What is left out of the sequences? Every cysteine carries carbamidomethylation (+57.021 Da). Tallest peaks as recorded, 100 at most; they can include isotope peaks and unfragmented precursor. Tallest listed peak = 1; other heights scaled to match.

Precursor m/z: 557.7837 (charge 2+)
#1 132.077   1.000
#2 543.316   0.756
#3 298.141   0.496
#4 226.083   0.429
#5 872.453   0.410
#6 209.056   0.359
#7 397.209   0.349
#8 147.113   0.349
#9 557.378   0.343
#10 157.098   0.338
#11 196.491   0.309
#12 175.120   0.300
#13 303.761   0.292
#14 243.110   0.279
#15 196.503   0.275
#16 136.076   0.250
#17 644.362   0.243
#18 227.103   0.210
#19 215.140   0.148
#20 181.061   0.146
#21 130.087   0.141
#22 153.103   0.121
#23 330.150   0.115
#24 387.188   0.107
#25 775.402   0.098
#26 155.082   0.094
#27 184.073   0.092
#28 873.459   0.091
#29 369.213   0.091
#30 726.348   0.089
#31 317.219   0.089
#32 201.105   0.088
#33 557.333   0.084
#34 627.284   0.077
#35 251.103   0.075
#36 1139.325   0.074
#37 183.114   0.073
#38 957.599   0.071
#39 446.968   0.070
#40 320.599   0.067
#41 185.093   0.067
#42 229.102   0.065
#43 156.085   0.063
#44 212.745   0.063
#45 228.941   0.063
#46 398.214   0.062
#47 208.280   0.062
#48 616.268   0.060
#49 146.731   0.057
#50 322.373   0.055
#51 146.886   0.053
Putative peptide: NQPMTPEAVK
Posterior probability: 0.99
Next best: none in contention
Mods: none
Molecular formula: C47H79N13O16S
Monoisotopic mass: 1113.5488 Da
Precursor mass error: +3.6 ppm
Bond coverage: 6 of 9
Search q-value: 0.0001
Observed mass: 1113.553 Da
Order not fixed by the main ion series: N1-Q2, P6-E7, A8-V9
Peak assignments:
  130.087 y1-NH3
  147.113 y1
  226.083 b2-NH3
  243.110 b2
  298.141 int(PEA)
  317.219 y3
  330.150 int(PMT)
  397.209 int(PEAV)
  398.214 int(PEAV) isotope
  543.316 y5
  627.284 int(PMTPEA)
  644.362 y6
  775.402 y7
  872.453 y8
  873.459 y8 isotope

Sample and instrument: The sample was taken from Equus caballus. Label-free proteomics of horse cheek tooth dental pulp to characterise protein changes with ageing and dental disease. Teeth came from mature adult, old healthy and diseased (apical infection) horses, with old healthy teeth as age-matched controls for disease. Enzyme: trypsin. Instrument = Q Exactive HF.